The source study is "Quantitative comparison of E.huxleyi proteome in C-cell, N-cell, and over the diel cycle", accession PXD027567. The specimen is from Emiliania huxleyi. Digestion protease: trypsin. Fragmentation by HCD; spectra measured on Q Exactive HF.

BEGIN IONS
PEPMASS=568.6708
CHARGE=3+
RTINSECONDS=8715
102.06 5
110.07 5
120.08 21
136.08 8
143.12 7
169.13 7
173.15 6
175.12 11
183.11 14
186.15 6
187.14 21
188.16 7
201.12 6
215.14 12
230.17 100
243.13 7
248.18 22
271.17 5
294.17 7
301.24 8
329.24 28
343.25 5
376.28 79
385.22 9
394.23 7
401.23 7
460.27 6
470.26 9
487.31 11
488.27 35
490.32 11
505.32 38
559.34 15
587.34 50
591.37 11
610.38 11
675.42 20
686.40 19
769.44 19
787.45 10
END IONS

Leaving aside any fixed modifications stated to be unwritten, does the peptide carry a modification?
Yes, specifically a TMT 6/10/11-plex tag on the N-terminus and a TMT 6/10/11-plex tag on K12.

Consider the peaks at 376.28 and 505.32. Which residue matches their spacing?
A gap of 129.04 fits glutamate (E), residue mass 129.04.

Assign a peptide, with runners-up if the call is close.
[TMT6plex]-GNSVVTIEGLEK[TMT6plex] (99%)

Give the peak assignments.
| m/z | ion |
|---|---|
| 376.28 | y(1) |
| 505.32 | y(2) |
| 675.42 | y(4) |
| 559.34 | y(8)++ |
| 401.23 | b(2) |
| 488.27 | b(3) |
| 587.34 | b(4) |
| 686.40 | b(5) |
| 787.45 | b(6) |
| 487.31 | y(2)-H2O |
| 470.26 | b(3)-H2O |
| 769.44 | b(6)-H2O |
| 460.27 | a(3) |
| 183.11 | int(VT-H2O) |
| 187.14 | int(TI-CO) |
| 201.12 | int(VT) |
| 215.14 | int(TI) |
| 243.13 | int(IE) |
| 102.06 | imm. E |
| 230.17 | whole tag |

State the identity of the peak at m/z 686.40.
m/z 686.40, ion b(5), the first 5 residues (GNSVV), charge 1+.

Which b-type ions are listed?
b2, b3, b4, b5 and b6.

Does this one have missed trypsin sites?
No site was missed.